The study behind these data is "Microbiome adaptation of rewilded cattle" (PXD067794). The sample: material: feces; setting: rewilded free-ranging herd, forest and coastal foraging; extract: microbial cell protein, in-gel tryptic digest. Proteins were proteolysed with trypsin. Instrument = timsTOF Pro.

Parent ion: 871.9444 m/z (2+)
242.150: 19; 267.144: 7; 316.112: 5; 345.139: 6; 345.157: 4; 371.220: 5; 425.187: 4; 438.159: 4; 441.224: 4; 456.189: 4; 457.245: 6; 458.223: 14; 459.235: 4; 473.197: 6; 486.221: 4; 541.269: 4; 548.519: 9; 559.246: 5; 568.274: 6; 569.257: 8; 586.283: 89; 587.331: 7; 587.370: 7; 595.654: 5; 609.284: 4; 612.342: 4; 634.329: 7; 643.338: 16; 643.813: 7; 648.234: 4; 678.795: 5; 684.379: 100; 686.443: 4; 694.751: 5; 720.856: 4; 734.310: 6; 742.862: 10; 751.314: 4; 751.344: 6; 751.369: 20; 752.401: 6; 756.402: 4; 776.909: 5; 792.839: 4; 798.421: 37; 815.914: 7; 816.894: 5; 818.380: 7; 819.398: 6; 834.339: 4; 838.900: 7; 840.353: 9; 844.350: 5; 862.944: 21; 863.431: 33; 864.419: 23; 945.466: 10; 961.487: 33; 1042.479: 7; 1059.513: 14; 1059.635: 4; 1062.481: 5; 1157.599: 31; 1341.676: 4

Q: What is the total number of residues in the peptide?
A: 15 amino acid residues.

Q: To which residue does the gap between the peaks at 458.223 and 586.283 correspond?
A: The residue mass of glutamine (Q) is 128.059, which matches the gap of 128.060.

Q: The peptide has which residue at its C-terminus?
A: It is arginine (R).

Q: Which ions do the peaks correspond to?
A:
mz,ion
684.379,y6
586.283,b5
798.421,y7
961.487,y8
863.431,prec-NH3++
1157.599,y10
862.944,prec-H2O++
751.369,y13++
242.150,b2
643.338,y11++
1059.513,b9
458.223,b4
945.466,b8
742.862,y13-NH3++
569.257,b5-NH3
587.331,y5
1042.479,b9-NH3
345.139,internal-QTD
473.197,internal-QTDQ
568.274,b5-H2O

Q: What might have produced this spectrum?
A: LQTDQPVYNPGQQVR
Probability: 0.99